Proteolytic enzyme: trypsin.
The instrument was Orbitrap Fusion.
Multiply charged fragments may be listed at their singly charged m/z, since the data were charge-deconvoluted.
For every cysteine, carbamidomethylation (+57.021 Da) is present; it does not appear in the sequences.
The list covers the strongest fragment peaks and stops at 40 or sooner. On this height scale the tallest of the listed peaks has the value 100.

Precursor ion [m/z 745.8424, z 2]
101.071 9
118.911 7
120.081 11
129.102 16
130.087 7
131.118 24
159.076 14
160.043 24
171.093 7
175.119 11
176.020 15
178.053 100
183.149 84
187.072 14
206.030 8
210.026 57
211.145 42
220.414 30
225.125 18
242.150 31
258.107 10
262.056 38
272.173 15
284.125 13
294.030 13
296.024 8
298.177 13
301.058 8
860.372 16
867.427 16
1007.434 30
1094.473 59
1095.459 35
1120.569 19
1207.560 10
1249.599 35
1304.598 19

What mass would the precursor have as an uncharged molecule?
M = (m/z − 1.00728) × 2 = 1489.670 Da.

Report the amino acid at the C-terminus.
The residue is arginine (R).

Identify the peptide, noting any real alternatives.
{"GEPLSFDTDEQPR": "99%"}

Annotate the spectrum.
Q immonium	101.071
F immonium	120.081
a2+	159.076
y1+	175.119
b2+	187.072
y2+	272.173
b3+	284.125
PLS internal	298.177
y7+	860.372
y8+	1007.434
y9+	1094.473
y10+	1207.560
y11+	1304.598

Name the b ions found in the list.
b2 and b3.